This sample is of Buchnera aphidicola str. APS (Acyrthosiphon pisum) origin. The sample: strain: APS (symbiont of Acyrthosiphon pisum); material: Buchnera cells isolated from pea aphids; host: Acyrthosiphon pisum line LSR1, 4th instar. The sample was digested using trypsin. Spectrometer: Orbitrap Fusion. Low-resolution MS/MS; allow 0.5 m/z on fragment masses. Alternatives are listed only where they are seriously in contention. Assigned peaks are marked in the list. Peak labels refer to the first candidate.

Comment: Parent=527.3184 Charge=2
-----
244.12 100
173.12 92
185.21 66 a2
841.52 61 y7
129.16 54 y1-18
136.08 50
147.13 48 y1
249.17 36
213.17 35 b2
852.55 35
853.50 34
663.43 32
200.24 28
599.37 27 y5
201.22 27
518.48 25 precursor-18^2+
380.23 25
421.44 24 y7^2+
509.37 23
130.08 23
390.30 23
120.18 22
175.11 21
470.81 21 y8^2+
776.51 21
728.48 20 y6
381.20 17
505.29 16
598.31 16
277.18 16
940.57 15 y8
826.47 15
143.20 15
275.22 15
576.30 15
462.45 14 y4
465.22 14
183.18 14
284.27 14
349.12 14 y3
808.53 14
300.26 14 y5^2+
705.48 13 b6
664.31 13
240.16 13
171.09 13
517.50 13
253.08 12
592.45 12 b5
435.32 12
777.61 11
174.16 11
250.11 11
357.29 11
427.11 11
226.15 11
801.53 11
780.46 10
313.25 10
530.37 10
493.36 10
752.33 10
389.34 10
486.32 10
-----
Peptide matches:
  IVLEHITTK (prob. 99%)
PTMs: none
Chemical formula: C48H84N12O14
Monoisotopic mass: 1052.6230 Da
Bonds covered: 7 of 8
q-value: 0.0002
From protein: Dihydroorotase (pyrC, P57416)
Residues: 174-182
Precursor neutral mass: 1052.622 Da
Order not shown by the fragments: none